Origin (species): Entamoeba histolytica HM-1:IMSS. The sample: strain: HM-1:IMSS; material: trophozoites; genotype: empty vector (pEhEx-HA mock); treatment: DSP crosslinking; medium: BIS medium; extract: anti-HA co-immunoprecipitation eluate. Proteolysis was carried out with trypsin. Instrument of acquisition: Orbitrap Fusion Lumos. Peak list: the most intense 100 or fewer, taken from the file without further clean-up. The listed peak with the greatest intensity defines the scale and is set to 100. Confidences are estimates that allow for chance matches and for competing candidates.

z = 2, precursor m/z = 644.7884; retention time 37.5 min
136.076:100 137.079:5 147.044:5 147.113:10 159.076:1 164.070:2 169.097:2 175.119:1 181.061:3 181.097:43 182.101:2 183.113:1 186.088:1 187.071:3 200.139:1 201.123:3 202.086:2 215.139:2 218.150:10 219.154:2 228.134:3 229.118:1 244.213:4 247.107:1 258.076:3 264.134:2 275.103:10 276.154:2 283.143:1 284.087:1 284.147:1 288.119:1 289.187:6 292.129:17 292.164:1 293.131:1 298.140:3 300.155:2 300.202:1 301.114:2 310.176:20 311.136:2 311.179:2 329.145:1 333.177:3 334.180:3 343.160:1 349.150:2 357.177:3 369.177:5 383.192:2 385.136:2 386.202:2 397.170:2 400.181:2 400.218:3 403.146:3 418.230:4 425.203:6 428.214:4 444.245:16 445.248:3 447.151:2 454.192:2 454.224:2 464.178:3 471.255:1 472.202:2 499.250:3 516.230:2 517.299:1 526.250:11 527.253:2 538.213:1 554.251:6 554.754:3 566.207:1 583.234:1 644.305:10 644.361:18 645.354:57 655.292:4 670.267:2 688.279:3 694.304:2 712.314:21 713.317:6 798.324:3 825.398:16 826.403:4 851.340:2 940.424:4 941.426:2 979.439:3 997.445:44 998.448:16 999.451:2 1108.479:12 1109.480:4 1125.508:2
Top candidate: YQGDIGETDYK
Probability correct: 99%
Modified residues: none
Elemental formula: C56H81N13O22
Monoisotopic mass: 1287.5619 Da
Share of listed intensity explained: 58%
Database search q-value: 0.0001
Taxon: Entamoeba histolytica
Residues whose order the peaks leave open: none
Peaks accounted for: 136.076 immonium Y, 137.079 immonium Y iso1, 147.113 y1, 159.076 internal GE-CO, 186.088 internal QG, 187.071 internal GE, 201.123 internal DI-CO, 229.118 internal DI, 264.134 a2, 275.103 b2-NH3, 288.119 internal GET, 292.129 b2, 292.164 y2-H2O, 293.131 b2 iso1, 300.155 internal IGE, 301.114 internal QGD, 310.176 y2, 311.179 y2 iso1, 343.160 internal GDIG, 349.150 b3, 403.146 internal GETD, 425.203 y3, 447.151 b4-NH3, 464.178 b4, 526.250 y4, 527.253 y4 iso1, 554.251 y10-H2O(2+), 554.754 y10-H2O(2+) iso1, 655.292 y5, 694.304 y6-H2O, 712.314 y6, 713.317 y6 iso1, 825.398 y7, 826.403 y7 iso1, 940.424 y8, 941.426 y8 iso1, 979.439 y9-H2O, 997.445 y9, 998.448 y9 iso1, 999.451 y9 iso2, 1108.479 y10-NH3, 1109.480 y10-NH3 iso1, 1125.508 y10